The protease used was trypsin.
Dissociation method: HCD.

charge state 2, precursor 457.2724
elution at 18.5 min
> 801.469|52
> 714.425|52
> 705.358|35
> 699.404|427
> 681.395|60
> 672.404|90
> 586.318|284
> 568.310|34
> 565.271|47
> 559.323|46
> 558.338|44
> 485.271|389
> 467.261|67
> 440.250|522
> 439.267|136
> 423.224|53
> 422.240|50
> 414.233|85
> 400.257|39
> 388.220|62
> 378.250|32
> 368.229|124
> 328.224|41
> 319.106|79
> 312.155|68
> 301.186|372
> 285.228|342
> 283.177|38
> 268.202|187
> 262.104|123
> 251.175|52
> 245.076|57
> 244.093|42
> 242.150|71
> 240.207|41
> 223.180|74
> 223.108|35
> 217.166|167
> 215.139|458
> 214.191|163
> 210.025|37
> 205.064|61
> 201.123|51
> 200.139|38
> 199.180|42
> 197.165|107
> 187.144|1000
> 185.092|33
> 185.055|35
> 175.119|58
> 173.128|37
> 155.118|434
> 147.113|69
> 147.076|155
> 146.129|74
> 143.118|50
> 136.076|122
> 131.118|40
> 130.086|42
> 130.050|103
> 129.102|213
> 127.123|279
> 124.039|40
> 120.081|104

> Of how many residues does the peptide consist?
Residue count: 9.

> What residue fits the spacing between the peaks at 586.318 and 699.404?
The interval measures 113.086 and matches leucine or isoleucine (L/I), residue mass 113.084.

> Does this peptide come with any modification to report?
No reportable modification.

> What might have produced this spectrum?
TLITPSPGK, high

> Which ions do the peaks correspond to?
y(1)	147.11
y(3)	301.19
y(4)	388.22
y(5)	485.27
y(6)	586.32
y(7)	699.40
b(2)	215.14
b(3)	328.22
y(1)-H2O	129.10
y(1)-NH3	130.09
y(3)-H2O	283.18
y(5)-H2O	467.26
y(6)-H2O	568.31
y(7)-H2O	681.40
a(2)	187.14

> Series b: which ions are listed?
b2 and b3.